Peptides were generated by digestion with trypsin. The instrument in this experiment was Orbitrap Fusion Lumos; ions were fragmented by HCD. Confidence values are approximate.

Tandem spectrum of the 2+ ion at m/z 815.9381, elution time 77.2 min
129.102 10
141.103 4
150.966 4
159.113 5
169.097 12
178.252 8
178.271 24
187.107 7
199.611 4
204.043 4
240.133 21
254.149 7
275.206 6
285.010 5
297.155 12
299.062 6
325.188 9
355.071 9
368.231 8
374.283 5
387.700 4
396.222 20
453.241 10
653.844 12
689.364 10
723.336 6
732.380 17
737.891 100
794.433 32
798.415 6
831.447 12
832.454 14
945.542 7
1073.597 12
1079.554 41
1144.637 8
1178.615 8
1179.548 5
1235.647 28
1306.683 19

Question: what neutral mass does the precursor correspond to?
The value is 1629.862 Da, the product of (m/z − 1.00728) and 2.

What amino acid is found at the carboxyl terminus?
Lysine, i.e. K.

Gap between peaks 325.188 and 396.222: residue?
For a gap of 71.034, the match is alanine (A), with residue mass 71.037.

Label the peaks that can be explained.
275.206 (y(2)) | 1079.554 (y(10)) | 1178.615 (y(11)) | 1235.647 (y(12)) | 1306.683 (y(13)) | 653.844 (y(13)(2+)) | 689.364 (y(14)(2+)) | 737.891 (y(15)(2+)) | 254.149 (b(2)) | 325.188 (b(3)) | 396.222 (b(4)) | 453.241 (b(5)) | 129.102 (a(1)) | 368.231 (a(4)) | 141.103 (internal-PA-28) | 169.097 (internal-PA) | 240.133 (internal-PAA) | 297.155 (internal-PAAG)

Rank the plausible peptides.
[+43.0058]-LPAAGVGDMVMATVKK (highly likely)

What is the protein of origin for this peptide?
Large ribosomal subunit protein uL14 (Rpl23, P62830), residues 52 to 67.